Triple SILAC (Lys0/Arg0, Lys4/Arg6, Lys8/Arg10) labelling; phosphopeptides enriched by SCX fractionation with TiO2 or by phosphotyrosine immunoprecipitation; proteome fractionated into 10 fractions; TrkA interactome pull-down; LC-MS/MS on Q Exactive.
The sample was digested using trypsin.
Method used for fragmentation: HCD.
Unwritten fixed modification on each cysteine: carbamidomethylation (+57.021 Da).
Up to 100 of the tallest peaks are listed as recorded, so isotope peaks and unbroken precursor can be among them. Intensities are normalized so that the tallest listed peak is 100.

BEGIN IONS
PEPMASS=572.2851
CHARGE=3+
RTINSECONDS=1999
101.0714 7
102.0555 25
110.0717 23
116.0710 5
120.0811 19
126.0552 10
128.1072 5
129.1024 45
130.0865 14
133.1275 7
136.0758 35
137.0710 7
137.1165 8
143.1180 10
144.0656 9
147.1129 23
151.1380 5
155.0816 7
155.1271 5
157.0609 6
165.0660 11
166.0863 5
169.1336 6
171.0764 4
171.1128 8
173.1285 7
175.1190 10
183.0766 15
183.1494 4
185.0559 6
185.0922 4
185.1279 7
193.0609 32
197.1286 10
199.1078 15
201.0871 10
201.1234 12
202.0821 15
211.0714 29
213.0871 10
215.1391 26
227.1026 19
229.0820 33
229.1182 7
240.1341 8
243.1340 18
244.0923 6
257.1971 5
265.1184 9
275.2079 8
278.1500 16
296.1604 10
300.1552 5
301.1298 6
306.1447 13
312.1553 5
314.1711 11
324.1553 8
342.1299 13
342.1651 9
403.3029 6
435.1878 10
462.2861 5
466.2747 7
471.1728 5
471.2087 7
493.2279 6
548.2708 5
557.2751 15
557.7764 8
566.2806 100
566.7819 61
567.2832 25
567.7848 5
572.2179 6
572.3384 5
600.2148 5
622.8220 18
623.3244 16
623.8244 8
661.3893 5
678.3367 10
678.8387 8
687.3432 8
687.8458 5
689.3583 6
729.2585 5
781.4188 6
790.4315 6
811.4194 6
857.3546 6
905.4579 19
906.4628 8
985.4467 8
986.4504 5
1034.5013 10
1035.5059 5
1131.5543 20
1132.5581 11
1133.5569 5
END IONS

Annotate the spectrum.
147.1129: y1 +K
275.2079: y2 +K
403.3029: y3 +K
661.3893: y5 +EE
790.4315: y6 +E
905.4579: y7 +D
1034.5013: y8 +E
1131.5543: y9 +P
566.2806: y9^2+
622.8220: y10^2+ +L
687.3432: y11^2+ +E
229.0820: b2 +[+42.0106]-EG
342.1651: b3 +L
471.2087: b4 +E
129.1024: y1-H2O
130.0865: y1-NH3
257.1971: y2-H2O
557.2751: y9-H2O^2+
678.3367: y11-H2O^2+
211.0714: b2-H2O
324.1553: b3-H2O
144.0656: a1
201.0871: a2
314.1711: a3
300.1552: int(GLE)
342.1299: int(PED)
471.1728: int(PEDE)
600.2148: int(PEDEE)
729.2585: int(PEDEEE)
102.0555: imm(E)
557.7764: y9-H2O^2+ isotope
566.7819: y9^2+ isotope
567.2832: y9^2+ 2nd isotope
567.7848: y9^2+ 3rd isotope
623.3244: y10^2+ isotope
623.8244: y10^2+ 2nd isotope
678.8387: y11-H2O^2+ isotope
687.8458: y11^2+ isotope
906.4628: y7 isotope
1035.5059: y8 isotope
1132.5581: y9 isotope
1133.5569: y9 2nd isotope

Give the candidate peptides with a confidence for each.
1. [+42.0106]-EGLELPEDEEEKKK (0.99)

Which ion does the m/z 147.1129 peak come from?
The peak at m/z 147.1129 belongs to y1, i.e. the last residue (K), charge 1+.

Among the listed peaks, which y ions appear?
y1, y2, y3, y5, y6, y7, y8, y9, y10 and y11.

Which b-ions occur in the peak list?
b2, b3 and b4.

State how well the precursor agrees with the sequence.
A theoretical m/z of 572.2842 puts the error at +1.5 ppm.